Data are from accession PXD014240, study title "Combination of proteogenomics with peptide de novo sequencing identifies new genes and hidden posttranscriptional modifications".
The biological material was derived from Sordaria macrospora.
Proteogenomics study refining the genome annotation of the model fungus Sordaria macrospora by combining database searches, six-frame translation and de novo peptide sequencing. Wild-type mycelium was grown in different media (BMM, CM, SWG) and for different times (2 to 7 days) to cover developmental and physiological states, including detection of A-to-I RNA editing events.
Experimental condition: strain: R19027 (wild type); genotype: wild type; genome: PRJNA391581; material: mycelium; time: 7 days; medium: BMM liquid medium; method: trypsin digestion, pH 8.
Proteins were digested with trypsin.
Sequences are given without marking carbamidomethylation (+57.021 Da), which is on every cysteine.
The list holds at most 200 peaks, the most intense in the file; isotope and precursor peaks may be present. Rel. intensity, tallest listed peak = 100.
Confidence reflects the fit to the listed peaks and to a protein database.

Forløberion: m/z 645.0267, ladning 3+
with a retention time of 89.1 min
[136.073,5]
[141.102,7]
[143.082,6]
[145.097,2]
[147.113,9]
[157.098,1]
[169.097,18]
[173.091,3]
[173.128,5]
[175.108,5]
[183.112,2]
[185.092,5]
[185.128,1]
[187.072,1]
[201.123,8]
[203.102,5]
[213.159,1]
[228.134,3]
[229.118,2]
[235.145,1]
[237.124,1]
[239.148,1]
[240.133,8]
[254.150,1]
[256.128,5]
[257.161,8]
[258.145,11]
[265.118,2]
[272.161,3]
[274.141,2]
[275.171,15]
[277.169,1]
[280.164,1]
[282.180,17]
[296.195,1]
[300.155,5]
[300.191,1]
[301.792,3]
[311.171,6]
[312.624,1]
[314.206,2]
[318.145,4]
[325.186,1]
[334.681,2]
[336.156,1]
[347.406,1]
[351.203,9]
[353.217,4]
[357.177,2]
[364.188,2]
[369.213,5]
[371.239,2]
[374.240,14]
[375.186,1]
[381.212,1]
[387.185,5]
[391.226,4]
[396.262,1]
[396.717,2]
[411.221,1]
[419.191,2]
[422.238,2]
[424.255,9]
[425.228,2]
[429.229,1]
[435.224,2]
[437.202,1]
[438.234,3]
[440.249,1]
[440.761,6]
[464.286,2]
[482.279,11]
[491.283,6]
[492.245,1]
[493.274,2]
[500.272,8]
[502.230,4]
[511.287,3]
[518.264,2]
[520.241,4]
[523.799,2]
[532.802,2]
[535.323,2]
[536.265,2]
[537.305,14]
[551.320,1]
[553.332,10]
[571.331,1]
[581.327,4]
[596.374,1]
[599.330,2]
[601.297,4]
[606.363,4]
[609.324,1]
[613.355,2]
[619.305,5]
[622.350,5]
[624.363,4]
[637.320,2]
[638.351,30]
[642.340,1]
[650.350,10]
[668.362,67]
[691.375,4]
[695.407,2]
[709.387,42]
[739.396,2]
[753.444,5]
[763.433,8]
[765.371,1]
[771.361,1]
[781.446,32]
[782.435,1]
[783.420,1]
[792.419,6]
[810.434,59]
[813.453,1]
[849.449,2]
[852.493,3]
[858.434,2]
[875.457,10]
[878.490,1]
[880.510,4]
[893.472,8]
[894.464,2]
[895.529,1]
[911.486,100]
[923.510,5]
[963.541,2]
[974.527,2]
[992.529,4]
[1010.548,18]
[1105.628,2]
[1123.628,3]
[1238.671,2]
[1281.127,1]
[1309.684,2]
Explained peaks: 147.11 y1, 275.17 y2, 374.24 y3, 537.31 y4, 638.35 y5, 709.39 y6, 911.49 y8, 1010.55 y9, 1238.67 y11, 1309.68 y12, 143.08 b2, 240.13 b3, 311.17 b4, 424.26 b5, 511.29 b6, 624.36 b7, 695.41 b8, 810.43 b9, 923.51 b10, 1123.63 b12, 257.16 y2-H2O, 258.15 y2-NH3, 691.38 y6-H2O, 396.72 y7-H2O++, 893.47 y8-H2O, 894.46 y8-NH3, 992.53 y9-H2O, 493.27 b6-H2O, 606.36 b7-H2O, 792.42 b9-H2O, 1105.63 b12-H2O, 396.26 a5, 596.37 a7, 782.44 a9, 895.53 a10, 141.10 int AP-CO, 145.10 int TA-CO, 169.10 int AP, 173.09 int TA, 173.13 int LS-CO, 175.11 int TT-CO, 183.11 int LS-H2O, 185.09 int TT-H2O, 185.13 int AL, 187.07 int AD, 201.12 int LS, 203.10 int TT, 213.16 int LV, 228.13 int VQ, 229.12 int DL, 237.12 int TY-CO, 254.15 int ALS-H2O, 256.13 int TTA-H2O, 265.12 int TY, 272.16 int ALS, 274.14 int TTA, 282.18 int PAL, 296.20 int LSL-H2O, 300.16 int LAD, 314.21 int LSL, 318.15 int ATY-H2O, 336.16 int ATY, 353.22 int APAL, 364.19 int TYV, 369.21 int PALS, 375.19 int TTAT, 387.19 int SLAD, 435.22 int ATYV, 437.20 int TATY, 492.25 int TYVQ, 553.33 int PALSLA, 136.07 Y immonium
Candidate peptides: {"AAPALSLADLVTTATYVQK": "99%"}
PTMs: none
Formula: C87H145N21O28
Mass error: +0.8 ppm
Cleavages seen: 17 of 18
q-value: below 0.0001
Protein's organism: Sordaria macrospora
Measured neutral mass: 1932.058 Da
Order taken from the database: none